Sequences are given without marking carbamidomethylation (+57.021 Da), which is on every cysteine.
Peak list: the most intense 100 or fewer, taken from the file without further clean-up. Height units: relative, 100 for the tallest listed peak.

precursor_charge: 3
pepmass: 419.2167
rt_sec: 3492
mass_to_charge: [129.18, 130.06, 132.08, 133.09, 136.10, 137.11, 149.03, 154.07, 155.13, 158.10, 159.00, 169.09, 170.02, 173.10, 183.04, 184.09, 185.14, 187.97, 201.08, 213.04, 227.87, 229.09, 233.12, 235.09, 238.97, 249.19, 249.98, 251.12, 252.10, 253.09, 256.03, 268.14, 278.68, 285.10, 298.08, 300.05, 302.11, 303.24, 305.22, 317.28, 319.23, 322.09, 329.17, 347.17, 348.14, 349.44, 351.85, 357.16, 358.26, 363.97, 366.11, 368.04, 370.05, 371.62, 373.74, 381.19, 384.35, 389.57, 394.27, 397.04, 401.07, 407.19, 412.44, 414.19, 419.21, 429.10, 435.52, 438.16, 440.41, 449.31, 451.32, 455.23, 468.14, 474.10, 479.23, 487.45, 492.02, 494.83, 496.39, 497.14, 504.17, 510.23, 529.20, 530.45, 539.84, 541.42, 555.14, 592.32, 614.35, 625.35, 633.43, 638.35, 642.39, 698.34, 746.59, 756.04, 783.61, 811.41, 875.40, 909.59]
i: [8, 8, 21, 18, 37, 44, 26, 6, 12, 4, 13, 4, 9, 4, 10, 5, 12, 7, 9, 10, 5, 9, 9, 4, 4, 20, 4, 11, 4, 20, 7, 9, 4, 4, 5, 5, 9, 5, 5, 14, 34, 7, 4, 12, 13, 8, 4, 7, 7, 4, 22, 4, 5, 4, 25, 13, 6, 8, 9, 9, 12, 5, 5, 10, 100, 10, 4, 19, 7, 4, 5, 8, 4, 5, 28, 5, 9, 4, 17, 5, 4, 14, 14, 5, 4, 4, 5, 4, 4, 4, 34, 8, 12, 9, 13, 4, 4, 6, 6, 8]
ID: CWYIHDLLK(+8.01)
Probability: 99%
Mods: a heavy SILAC label on K9
Matched intensity: 31%
Bond coverage: 8 of 8
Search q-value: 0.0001
Protein match: Ubiquitin-fold modifier-conjugating enzyme 1 (UFC1, Q9Y3C8)
Precursor neutral mass: 1254.628 Da
Order taken from the database: none
Interpreted peaks: 136.10 imm Y, 137.11 y1-H2O, 155.13 y1, 159.00 imm W, 317.28 y5++, 319.23 a2, 329.17 b2-H2O, 347.17 b2, 366.11 y8+++, 373.74 y6++, 438.16 b6++, 494.83 b7++, 496.39 y4, 510.23 b3, 633.43 y5, 746.59 y6, 875.40 b6, 909.59 y7

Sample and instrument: The material is from Homo sapiens. Experimental condition: strain: HEK293 Flp-In T-REx; material: whole cell lysate; medium: SILAC DMEM high glucose with 10% dialyzed FBS; time: 72 h after siRNA transfection; silac mix: TRABD siRNA versus non-targeting siRNA. The peptides come from proteins digested with trypsin. Setup: Orbitrap Ascend, HCD. MS2 resolution: low (0.5 m/z tolerance).